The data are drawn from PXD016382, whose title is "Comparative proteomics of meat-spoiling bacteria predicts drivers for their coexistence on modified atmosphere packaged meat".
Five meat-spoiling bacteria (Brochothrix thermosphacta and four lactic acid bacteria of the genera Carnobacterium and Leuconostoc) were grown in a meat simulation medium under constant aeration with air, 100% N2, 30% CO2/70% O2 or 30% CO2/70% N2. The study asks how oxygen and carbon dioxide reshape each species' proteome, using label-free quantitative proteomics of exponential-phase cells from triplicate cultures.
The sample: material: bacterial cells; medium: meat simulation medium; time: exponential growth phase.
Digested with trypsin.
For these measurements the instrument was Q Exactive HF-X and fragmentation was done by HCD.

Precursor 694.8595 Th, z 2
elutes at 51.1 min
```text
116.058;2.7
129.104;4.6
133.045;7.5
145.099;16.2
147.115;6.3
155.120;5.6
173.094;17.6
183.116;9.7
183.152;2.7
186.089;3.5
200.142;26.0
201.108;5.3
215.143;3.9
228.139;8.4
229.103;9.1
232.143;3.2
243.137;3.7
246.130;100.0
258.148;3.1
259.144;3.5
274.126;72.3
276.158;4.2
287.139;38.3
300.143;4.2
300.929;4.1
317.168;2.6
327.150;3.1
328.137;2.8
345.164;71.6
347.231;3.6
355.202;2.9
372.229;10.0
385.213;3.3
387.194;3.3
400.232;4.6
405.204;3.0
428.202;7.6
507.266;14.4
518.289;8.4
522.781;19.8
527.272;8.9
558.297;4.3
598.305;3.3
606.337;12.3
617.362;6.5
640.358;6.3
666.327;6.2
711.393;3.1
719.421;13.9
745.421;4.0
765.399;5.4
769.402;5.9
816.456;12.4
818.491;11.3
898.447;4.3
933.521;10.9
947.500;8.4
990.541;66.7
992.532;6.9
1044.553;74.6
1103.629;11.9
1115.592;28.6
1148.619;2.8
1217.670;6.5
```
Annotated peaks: 147.115 y1 | 276.158 y2 | 405.204 y3 | 518.289 y4 | 617.362 y5 | 745.421 y6 | 816.456 y7 | 947.500 y8 | 1044.553 y9 | 522.781 y9(2+) | 1115.592 y10 | 558.297 y10(2+) | 274.126 b2 | 345.164 b3 | 129.104 y1-H2O | 258.148 y2-H2O | 387.194 y3-H2O | 327.150 b3-H2O | 133.045 a1 | 246.130 a2 | 317.168 a3 | 200.142 internal QV-CO | 201.108 internal PM-CO | 215.143 internal LE-CO | 228.139 internal QV | 229.103 internal PM | 243.137 internal LE | 300.143 internal APM | 428.202 internal PMAQ | 527.272 internal PMAQV | 640.358 internal PMAQVL
Leading candidate: C[+57.0215]LAPMAQVLEEK
Est. probability: 0.99
Alternatives: none close
PTMs: carbamidomethylation on C1
Bond coverage: 10 of 11
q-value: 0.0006
Species: Carnobacterium divergens
Neutral mass: 1387.704 Da
Residues the ladder does not order: C1-L2